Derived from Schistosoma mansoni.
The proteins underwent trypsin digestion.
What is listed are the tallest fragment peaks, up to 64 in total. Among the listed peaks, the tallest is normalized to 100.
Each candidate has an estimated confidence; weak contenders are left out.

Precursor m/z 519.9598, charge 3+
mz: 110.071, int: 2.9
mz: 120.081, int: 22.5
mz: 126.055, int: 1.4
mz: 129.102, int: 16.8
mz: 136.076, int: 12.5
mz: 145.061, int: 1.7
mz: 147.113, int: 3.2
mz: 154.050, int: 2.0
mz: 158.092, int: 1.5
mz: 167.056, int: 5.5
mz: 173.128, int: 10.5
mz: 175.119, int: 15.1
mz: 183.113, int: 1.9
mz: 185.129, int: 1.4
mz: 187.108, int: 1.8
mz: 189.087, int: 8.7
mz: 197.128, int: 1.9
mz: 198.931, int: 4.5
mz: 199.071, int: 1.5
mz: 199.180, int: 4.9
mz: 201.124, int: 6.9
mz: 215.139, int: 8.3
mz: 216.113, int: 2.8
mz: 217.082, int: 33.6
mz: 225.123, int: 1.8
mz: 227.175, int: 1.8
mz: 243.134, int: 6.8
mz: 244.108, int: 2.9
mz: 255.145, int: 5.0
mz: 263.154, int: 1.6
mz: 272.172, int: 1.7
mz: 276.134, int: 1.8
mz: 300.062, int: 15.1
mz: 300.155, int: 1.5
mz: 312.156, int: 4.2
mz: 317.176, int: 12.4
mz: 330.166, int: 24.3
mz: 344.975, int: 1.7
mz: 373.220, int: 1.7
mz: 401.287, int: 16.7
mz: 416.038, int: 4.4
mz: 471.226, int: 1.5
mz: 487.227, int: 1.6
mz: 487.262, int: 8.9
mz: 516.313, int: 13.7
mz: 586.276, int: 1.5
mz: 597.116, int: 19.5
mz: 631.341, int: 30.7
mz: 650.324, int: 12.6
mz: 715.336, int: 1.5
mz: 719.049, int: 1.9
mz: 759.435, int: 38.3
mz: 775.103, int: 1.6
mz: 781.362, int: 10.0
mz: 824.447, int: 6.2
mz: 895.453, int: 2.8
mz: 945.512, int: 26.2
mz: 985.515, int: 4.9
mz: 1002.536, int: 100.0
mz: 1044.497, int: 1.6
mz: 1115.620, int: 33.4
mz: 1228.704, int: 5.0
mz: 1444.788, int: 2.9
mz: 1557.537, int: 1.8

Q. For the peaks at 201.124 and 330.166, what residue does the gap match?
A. Gap 129.042: glutamate (E), residue mass 129.043.

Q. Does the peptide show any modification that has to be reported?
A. No, none.

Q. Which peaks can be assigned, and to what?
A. [(175.119, "y1 +R"), (401.287, "y3 +LL"), (516.313, "y4 +D"), (631.341, "y5 +D"), (759.435, "y6 +K"), (945.512, "y7 +W"), (1002.536, "y8 +G"), (1115.620, "y9 +L"), (1228.704, "y10 +L"), (1444.788, "y12 +SE"), (201.124, "b2 +IS"), (330.166, "b3 +E"), (158.092, "y1-17"), (985.515, "y8-17"), (183.113, "b2-18"), (312.156, "b3-18"), (173.128, "a2"), (189.087, "internal SE-28"), (199.071, "internal SE-18"), (199.180, "internal LL-28"), (215.139, "internal EL-28"), (216.113, "internal GW-28"), (217.082, "internal SE"), (225.123, "internal EL-18"), (227.175, "internal LL"), (243.134, "internal EL"), (244.108, "internal GW"), (487.227, "internal GWKD")]

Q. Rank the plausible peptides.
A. ISELLGWKDDLLR 99%
Apparently also in the isolation window: GSFGELALMYNTPR/3 at m/z 519.26, with b2 145.061, y2 272.172, y3 373.220, y4 487.262, y5 650.324, y6 781.362